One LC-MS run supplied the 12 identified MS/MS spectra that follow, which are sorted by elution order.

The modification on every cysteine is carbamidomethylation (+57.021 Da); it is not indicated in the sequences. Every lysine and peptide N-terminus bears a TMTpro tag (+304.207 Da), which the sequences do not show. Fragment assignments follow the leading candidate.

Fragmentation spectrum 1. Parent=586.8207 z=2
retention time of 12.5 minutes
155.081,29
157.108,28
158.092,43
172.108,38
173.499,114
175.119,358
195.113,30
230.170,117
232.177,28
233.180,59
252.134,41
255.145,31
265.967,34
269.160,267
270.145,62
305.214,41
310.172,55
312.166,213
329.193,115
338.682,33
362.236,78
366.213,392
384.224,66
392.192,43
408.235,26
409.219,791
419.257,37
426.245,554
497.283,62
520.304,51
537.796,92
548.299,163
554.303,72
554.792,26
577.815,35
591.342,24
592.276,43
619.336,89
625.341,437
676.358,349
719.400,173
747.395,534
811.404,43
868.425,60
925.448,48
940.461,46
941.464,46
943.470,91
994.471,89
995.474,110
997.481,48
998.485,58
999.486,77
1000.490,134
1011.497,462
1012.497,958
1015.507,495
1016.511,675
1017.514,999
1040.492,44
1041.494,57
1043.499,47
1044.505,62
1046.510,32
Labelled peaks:
  175.119 y1 +R
  329.193 y3 +GP
  426.245 y4 +P
  497.283 y5 +A
  554.303 y6 +G
  811.404 y8 +EQ
  362.236 b1 +G
  619.336 b3 +EQ
  676.358 b4 +G
  747.395 b5 +A
  157.108 y1-H2O
  158.092 y1-NH3
  255.145 y2-NH3
  312.166 y3-NH3
  408.235 y4-H2O
  409.219 y4-NH3
  591.342 a3
  719.400 a5
  577.815 precursor-H2O^2
  252.134 int PGP
  305.214 whole tag
Hits:
#1 GEQGAPGPR, good, 90%
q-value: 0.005

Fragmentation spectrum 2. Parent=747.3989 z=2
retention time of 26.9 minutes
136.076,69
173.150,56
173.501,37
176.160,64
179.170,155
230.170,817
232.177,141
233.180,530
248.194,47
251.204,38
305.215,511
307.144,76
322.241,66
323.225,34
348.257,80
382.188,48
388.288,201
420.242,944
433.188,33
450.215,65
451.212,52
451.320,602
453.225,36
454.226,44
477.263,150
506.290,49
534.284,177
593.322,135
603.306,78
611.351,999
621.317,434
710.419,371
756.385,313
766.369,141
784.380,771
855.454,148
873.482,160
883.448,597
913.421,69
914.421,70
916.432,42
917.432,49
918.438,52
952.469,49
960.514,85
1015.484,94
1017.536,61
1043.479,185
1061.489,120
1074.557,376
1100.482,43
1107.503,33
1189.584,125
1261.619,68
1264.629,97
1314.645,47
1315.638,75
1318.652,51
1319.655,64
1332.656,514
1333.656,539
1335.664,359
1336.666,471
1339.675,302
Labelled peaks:
  451.320 y1 +K
  611.351 y2 +C
  710.419 y3 +V
  873.482 y4 +Y
  960.514 y5 +S
  1017.536 y6 +G
  1074.557 y7 +G
  420.242 b1 +D
  477.263 b2 +G
  534.284 b3 +G
  621.317 b4 +S
  784.380 b5 +Y
  883.448 b6 +V
  1043.479 b7 +C
  603.306 b4-H2O
  766.369 b5-H2O
  506.290 a3
  593.322 a4
  756.385 a5
  855.454 a6
  1015.484 a7
  136.076 Imm-Y
  305.215 whole tag
Hits:
#1 DGGSYVCK, firm, 99%
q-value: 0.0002

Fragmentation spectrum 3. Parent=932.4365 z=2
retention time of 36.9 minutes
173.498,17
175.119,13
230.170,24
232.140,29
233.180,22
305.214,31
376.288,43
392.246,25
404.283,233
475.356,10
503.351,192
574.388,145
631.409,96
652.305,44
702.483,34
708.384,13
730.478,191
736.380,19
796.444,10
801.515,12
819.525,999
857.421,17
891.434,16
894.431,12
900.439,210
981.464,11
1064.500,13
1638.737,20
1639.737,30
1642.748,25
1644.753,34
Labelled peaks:
  175.119 y1 +R
  232.140 y2 +G
  652.305 y6
  894.431 y8 +LE
  981.464 y9 +S
  392.246 b1 +S
  736.380 b4 +QSE
  1064.500 y10-CH4SO
  708.384 a4
  900.439 precursor-CH4SO^2
  305.214 whole tag
Hits:
#1 SQSEM[+15.9949]SLEGFSEGR, good, 90%
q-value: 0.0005

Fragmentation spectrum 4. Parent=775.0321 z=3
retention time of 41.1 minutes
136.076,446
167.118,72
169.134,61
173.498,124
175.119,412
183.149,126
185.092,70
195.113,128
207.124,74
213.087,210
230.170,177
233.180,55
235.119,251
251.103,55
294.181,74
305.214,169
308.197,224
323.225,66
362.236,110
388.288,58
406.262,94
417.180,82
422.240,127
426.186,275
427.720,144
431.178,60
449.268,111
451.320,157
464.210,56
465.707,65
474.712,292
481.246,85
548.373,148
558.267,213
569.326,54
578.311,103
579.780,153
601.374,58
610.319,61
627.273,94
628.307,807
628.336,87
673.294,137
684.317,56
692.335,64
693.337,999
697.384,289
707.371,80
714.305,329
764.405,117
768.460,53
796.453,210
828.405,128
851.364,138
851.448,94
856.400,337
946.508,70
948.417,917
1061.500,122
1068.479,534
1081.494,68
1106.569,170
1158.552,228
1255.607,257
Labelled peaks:
  175.119 y1 +R
  464.210 y4 +SSD
  627.273 y5 +Y
  714.305 y6 +S
  851.364 y7 +H
  426.186 y7^2
  948.417 y8 +P
  474.712 y8^2
  1061.500 y9 +L
  1158.552 y10 +P
  579.780 y10^2
  1255.607 y11 +P
  628.307 y11^2
  362.236 b1 +G
  449.268 b2 +S
  578.311 b3 +E
  693.337 b4 +D
  856.400 b5 +Y
  1068.479 b7 +PD
  417.180 y7-H2O^2
  465.707 y8-H2O^2
  828.405 a5
  167.118 int PP-CO
  185.092 int PD-CO
  195.113 int PP
  207.124 int PH-CO
  213.087 int PD
  235.119 int PH
  251.103 int SY
  308.197 int PPL
  136.076 Imm-Y
  305.214 whole tag
Hits:
#1 GSEDYPDPPLPHSYSSDR, firm, 99%
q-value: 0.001
Likely co-fragmented peptide: TYQVPPVQPASPGSHNALR/3 at m/z 775.09, with b2 569.326, b3 697.384, b4 796.453, y8 851.448, y11 1106.569

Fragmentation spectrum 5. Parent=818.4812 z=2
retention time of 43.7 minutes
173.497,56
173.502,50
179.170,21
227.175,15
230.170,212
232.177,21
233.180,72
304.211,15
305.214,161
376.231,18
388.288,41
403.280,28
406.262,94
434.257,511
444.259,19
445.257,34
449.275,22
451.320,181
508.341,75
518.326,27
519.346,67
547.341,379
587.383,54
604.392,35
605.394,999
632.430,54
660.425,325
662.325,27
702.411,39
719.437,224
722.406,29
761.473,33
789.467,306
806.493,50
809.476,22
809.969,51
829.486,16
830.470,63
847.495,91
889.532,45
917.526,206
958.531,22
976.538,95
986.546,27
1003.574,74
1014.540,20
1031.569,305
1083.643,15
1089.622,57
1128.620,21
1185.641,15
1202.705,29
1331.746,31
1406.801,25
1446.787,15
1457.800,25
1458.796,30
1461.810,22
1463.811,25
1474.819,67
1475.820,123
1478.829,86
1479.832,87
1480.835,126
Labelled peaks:
  451.320 y1 +K
  508.341 y2 +G
  605.394 y3 +P
  719.437 y4 +N
  847.495 y5 +Q
  976.538 y6 +E
  1089.622 y7 +L
  1202.705 y8 +L
  434.257 b1 +E
  547.341 b2 +L
  660.425 b3 +L
  789.467 b4 +E
  917.526 b5 +Q
  1031.569 b6 +N
  1128.620 b7 +P
  1185.641 b8 +G
  587.383 y3-H2O
  702.411 y4-NH3
  830.470 y5-NH3
  958.531 y6-H2O
  1014.540 b6-NH3
  406.262 a1
  519.346 a2
  632.430 a3
  761.473 a4
  889.532 a5
  1003.574 a6
  809.476 precursor-H2O^2
  809.969 precursor-NH3^2
  227.175 int LL
  305.214 whole tag
Hits:
#1 ELLEQNPGK, firm, 99%
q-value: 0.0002

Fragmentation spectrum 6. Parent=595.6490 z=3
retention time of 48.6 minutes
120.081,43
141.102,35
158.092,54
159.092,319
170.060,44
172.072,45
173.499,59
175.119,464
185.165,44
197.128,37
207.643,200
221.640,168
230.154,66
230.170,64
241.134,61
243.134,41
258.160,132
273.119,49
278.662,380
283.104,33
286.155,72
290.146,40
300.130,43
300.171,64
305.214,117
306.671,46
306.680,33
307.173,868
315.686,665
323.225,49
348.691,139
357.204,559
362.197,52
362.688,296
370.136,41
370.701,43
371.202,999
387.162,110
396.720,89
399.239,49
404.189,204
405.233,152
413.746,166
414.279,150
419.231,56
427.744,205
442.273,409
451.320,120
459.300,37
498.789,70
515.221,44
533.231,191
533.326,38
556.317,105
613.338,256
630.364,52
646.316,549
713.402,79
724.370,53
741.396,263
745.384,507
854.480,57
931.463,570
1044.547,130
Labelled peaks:
  175.119 y1 +R
  290.146 y2 +D
  404.189 y3 +N
  533.231 y4 +E
  646.316 y5 +L
  745.384 y6 +V
  931.463 y7 +W
  1044.547 y8 +I
  442.273 b1 +H
  221.640 b1^2
  556.317 b2 +N
  278.662 b2^2
  613.338 b3 +G
  307.173 b3^2
  741.396 b4 +Q
  371.202 b4^2
  854.480 b5 +I
  427.744 b5^2
  158.092 y1-NH3
  273.119 y2-NH3
  387.162 y3-NH3
  515.221 y4-H2O
  724.370 b4-NH3
  362.197 b4-H2O^2
  362.688 b4-NH3^2
  419.231 b5-NH3^2
  414.279 a1
  713.402 a4
  172.072 int NG
  243.134 int LE
  258.160 int WV-CO
  286.155 int WV
  300.130 int NGQ
  300.171 int IW
  399.239 int IWV
  159.092 Imm-W
  305.214 whole tag
Hits:
#1 HNGQIWVLENDR, firm, 99%
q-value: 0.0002

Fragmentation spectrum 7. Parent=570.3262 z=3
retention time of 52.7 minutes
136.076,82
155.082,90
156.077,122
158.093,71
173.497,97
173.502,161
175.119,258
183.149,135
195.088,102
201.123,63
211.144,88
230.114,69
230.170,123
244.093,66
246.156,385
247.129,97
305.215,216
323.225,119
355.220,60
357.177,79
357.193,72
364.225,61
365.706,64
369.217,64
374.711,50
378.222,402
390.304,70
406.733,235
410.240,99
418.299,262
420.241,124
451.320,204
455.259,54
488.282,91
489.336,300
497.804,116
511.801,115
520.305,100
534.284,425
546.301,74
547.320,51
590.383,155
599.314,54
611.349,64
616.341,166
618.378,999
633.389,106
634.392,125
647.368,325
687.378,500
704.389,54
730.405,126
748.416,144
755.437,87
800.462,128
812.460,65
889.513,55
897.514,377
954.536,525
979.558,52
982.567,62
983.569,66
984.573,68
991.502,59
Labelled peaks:
  175.119 y1 +R
  246.156 y2 +A
  488.282 y4 +IE
  616.341 y5 +Q
  687.378 y6 +A
  800.462 y7 +L
  897.514 y8 +P
  954.536 y9 +G
  546.301 y10^2 +H
  418.299 b1 +L
  489.336 b2 +A
  618.378 b3 +E
  755.437 b4 +H
  378.222 b4^2
  812.460 b5 +G
  406.733 b5^2
  455.259 b6^2 +P
  511.801 b7^2 +L
  547.320 b8^2 +A
  611.349 b9^2 +Q
  158.093 y1-NH3
  599.314 y5-NH3
  369.217 b4-H2O^2
  390.304 a1
  590.383 a3
  155.082 int GP
  183.149 int PL-CO
  195.088 int HG
  211.144 int PL
  410.240 int PLAQ
  305.215 whole tag
Hits:
#1 LAEHGPLAQIEAR, firm, 99%
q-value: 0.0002

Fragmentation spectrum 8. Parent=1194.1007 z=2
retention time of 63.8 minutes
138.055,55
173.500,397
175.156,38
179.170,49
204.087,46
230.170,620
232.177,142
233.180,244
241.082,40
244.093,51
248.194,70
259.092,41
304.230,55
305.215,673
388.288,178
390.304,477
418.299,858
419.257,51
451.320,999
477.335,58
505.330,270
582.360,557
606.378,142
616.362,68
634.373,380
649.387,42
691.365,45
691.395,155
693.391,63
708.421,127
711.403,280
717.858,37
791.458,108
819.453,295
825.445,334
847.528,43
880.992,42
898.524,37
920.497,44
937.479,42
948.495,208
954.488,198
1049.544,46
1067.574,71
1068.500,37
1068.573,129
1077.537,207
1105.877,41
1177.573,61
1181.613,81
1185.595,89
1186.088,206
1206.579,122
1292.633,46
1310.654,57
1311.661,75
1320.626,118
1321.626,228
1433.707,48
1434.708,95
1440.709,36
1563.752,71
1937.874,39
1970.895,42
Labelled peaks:
  451.320 y1 +K
  582.360 y2 +M
  711.403 y3 +E
  825.445 y4 +N
  954.488 y5 +E
  1067.574 y6 +L
  1181.613 y7 +N
  1310.654 y8 +E
  418.299 b1 +L
  505.330 b2 +S
  634.373 b3 +E
  691.395 b4 +G
  819.453 b5 +Q
  948.495 b6 +E
  1077.537 b7 +E
  1206.579 b8 +E
  1320.626 b9 +N
  1433.707 b10 +L
  693.391 y3-H2O
  616.362 b3-H2O
  390.304 a1
  477.335 a2
  606.378 a3
  791.458 a5
  920.497 a6
  1049.544 a7
  1292.633 a9
  1185.595 precursor-NH3^2
  241.082 int EE-H2O
  244.093 int EN
  259.092 int EE
  305.215 whole tag
  1186.088 precursor-NH3^2+i
  1311.661 y8+i
Hits:
#1 LSEGQEEENLENEMK, firm, 99%
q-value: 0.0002

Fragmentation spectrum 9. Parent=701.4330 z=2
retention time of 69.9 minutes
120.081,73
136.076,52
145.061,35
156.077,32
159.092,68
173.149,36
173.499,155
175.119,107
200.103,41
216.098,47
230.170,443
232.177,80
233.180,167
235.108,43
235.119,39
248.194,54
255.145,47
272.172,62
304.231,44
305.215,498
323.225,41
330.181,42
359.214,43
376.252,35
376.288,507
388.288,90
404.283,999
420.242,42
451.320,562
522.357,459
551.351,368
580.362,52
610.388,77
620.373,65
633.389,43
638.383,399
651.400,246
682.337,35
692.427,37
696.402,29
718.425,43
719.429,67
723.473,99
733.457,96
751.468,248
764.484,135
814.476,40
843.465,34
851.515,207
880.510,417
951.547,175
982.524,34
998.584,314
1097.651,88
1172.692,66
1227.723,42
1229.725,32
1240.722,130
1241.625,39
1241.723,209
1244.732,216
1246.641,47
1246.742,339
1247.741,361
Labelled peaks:
  451.320 y1 +K
  522.357 y2 +A
  651.400 y3 +E
  764.484 y4 +L
  851.515 y5 +S
  998.584 y6 +F
  404.283 b1 +V
  551.351 b2 +F
  638.383 b3 +S
  751.468 b4 +L
  880.510 b5 +E
  951.547 b6 +A
  633.389 y3-H2O
  620.373 b3-H2O
  733.457 b4-H2O
  376.288 a1
  610.388 a3
  723.473 a4
  692.427 precursor-H2O^2
  235.108 int FS
  120.081 Imm-F
  305.215 whole tag
Hits:
#1 VFSLEAK, firm, 99%
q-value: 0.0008

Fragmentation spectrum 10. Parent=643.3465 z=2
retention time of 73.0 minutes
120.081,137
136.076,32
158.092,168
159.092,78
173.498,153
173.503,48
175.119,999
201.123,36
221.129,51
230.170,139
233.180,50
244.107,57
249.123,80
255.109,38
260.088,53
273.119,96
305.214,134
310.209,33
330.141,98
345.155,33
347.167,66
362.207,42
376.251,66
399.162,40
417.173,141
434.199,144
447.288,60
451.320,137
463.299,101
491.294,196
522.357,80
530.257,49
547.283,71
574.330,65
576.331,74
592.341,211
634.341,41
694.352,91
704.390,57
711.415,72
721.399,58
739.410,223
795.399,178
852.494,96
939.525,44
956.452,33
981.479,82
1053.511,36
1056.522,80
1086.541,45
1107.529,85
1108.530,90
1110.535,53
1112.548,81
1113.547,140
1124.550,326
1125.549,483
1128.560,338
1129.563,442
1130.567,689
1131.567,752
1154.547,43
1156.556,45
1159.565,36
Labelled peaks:
  175.119 y1 +R
  347.167 y3 +GD
  434.199 y4 +S
  547.283 y5 +L
  694.352 y6 +F
  795.399 y7 +T
  491.294 b1 +W
  592.341 b2 +T
  739.410 b3 +F
  852.494 b4 +L
  939.525 b5 +S
  158.092 y1-NH3
  273.119 y2-NH3
  330.141 y3-NH3
  417.173 y4-NH3
  530.257 y5-NH3
  574.330 b2-H2O
  721.399 b3-H2O
  463.299 a1
  711.415 a3
  634.341 precursor-H2O^2
  260.088 int SGD
  362.207 int TFL
  120.081 Imm-F
  159.092 Imm-W
  305.214 whole tag
Hits:
#1 WTFLSGDR, firm, 99%
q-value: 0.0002

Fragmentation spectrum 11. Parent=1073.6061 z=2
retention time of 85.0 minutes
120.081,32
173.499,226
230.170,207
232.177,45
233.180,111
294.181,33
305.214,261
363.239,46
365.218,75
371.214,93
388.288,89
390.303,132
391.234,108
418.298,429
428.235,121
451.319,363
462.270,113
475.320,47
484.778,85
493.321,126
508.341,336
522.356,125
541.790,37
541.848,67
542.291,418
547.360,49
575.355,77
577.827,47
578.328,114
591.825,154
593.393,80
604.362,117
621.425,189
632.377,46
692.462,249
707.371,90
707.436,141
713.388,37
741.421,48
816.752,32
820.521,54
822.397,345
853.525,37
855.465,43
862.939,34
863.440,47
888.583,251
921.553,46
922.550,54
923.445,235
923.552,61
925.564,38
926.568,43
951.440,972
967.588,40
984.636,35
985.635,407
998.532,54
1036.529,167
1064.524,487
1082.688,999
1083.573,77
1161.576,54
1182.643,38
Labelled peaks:
  451.319 y1 +K
  508.341 y2 +G
  621.425 y3 +L
  692.462 y4 +A
  888.583 y6 +PV
  985.635 y7 +P
  493.321 y7^2
  1082.688 y8 +P
  541.848 y8^2
  418.298 b1 +I
  578.328 b2 +C
  707.371 b3 +E
  822.397 b4 +D
  951.440 b5 +E
  1064.524 b6 +I
  1161.576 b7 +P
  390.303 a1
  923.445 a5
  1036.529 a6
  294.181 int PPV
  365.218 int PPVA
  391.234 int PPPV
  462.270 int PPPVA
  575.355 int PPPVAL
  305.214 whole tag
Hits:
#1 ICEDEIPPPVALGK, firm, 99%
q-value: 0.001

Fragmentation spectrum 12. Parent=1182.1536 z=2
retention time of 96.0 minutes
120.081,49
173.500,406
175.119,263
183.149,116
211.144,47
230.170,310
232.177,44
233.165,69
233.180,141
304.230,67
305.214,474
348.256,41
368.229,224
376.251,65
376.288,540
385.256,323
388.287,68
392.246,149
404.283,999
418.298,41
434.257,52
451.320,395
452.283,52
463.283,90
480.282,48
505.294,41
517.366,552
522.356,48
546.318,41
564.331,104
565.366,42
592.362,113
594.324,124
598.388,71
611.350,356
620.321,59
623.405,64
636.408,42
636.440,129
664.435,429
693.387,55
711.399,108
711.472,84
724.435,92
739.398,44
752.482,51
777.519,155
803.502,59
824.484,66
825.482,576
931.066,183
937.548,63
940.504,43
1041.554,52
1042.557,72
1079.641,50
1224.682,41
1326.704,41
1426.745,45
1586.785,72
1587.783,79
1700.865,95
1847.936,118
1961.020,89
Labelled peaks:
  175.119 y1 +R
  385.256 y3 +PL
  611.350 y5 +PE
  724.435 y6 +I
  825.482 y7 +T
  940.504 y8 +D
  1041.554 y9 +T
  1426.745 y13
  1586.785 y14 +C
  404.283 b1 +V
  517.366 b2 +L
  664.435 b3 +F
  777.519 b4 +I
  937.548 b5 +C
  368.229 y3-NH3
  594.324 y5-NH3
  1961.020 b15-H2O
  376.288 a1
  636.440 a3
  183.149 int IP-CO
  211.144 int IP
  120.081 Imm-F
  305.214 whole tag
  1587.783 y14+i
Hits:
#1 VLFICTANVTDTIPEPLR, firm, 99%
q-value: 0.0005

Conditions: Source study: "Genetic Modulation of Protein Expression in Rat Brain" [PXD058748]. Species sampled: Rattus norvegicus. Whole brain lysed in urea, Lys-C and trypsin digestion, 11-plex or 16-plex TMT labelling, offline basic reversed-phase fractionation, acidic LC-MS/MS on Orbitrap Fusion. Conditions of this sample: material: whole brain. Proteins were cut into peptides with trypsin. Instrument used: Orbitrap Fusion. Fragmentation used: HCD.